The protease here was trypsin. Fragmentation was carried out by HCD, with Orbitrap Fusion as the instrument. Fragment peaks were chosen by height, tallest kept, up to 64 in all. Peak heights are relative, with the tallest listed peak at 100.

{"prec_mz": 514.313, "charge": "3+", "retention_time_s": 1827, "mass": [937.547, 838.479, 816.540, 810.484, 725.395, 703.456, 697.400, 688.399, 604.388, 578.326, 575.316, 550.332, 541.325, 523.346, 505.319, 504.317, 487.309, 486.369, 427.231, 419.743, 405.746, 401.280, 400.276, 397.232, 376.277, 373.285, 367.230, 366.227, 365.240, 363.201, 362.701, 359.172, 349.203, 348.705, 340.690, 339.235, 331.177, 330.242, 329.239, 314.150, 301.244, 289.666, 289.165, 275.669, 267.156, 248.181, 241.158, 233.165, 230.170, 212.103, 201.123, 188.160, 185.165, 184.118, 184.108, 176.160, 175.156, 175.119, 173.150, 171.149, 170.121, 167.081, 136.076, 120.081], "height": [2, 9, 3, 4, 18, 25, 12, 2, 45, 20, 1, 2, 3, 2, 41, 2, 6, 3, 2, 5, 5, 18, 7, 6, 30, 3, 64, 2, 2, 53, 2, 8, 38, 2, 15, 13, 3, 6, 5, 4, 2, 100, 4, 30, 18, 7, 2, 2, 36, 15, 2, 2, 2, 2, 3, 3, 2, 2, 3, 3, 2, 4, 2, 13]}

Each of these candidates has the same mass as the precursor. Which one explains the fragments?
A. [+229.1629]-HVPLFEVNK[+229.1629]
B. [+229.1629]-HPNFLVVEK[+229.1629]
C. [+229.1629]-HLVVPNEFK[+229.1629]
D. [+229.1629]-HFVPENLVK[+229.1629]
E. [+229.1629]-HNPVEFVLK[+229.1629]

Answer: B
Count of matched b and y ions: 3 for A, 14 for B, 4 for C, 3 for D and 5 for E.

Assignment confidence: 0.99
Assigned peaks:
120.081 imm. F
184.108 int(PN-CO)
184.118 b1++
212.103 int(PN)
230.170 cleaved tag
289.666 b3++
339.235 a1
359.172 int(PNF)
363.201 b4++
367.230 b1
376.277 y1
419.743 b5++
487.309 y2-H2O
505.319 y2
550.332 a3
578.326 b3
604.388 y3
697.400 a4
703.456 y4
725.395 b4
810.484 a5
816.540 y5
838.479 b5
937.547 b6